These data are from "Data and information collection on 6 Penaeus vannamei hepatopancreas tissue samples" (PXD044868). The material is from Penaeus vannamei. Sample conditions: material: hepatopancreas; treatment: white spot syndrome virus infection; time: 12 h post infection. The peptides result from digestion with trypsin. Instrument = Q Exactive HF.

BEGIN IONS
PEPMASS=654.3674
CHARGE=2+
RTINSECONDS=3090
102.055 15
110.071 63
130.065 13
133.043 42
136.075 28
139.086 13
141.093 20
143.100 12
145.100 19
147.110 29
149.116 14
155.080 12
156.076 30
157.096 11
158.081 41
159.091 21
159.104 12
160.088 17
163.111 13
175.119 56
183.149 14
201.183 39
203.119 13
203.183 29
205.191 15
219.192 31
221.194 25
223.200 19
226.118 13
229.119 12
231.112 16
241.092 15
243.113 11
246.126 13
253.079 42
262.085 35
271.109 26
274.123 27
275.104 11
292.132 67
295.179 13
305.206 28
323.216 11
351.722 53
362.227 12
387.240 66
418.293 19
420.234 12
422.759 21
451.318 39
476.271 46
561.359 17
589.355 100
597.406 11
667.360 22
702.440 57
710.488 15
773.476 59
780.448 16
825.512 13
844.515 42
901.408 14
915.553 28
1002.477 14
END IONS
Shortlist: {"[+304.2054]-GNIIAAATC[+57.0215]L": 0.99}
Modified residues: an iTRAQ 8-plex tag on the N-terminus and carbamidomethylation on C9 | Precursor error: -1.5 ppm | Bonds covered: 8 of 9 | Measured neutral mass: 1306.720 Da | Termini: one end was not made by the enzyme
Fragment assignments:
mz,ion
133.043,imm(C(cam))
292.132,y2
362.227,b1
476.271,b2
561.359,a3
589.355,b3
702.440,b4
773.476,b5
844.515,b6
915.553,b7